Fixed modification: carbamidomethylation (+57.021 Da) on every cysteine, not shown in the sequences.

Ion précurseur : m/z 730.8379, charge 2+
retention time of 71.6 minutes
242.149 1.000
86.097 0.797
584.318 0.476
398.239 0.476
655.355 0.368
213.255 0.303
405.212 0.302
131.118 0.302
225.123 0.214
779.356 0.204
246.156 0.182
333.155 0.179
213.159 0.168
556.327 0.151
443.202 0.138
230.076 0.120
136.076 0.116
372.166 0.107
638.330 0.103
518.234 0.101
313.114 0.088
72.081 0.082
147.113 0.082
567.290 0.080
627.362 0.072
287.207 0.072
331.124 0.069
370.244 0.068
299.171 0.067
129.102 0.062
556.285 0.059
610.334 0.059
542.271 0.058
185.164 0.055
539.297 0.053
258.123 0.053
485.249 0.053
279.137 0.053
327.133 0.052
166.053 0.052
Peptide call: LQYYNPSDDAFK [good]
Elemental formula: C67H93N15O22 | Mass error: -0.5 ppm | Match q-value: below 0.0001 | Protein: Dipeptidyl aminopeptidase (CNAG_06416, J9W104) | Residues: 322-333 | Observed mass: 1459.661 Da | Order not fixed by the main ion series: L1-Q2, Y4-N5, P6-F11
Interpreted peaks:
imm(L/I) 86.10
y1-18 129.10
imm(Y) 136.08
y1 147.11
b2-17 225.12
b2 242.15
b3 405.21
y7 779.36

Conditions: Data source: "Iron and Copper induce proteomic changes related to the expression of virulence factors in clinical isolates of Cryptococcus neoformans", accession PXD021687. Taxonomy: Cryptococcus neoformans VNI. Sample conditions: strain: clinical isolate 2807 (VNI); material: cytoplasmic protein extract of yeast cells; medium: minimal medium. Digestion enzyme: trypsin. Tandem mass spectra were obtained on Q Exactive HF.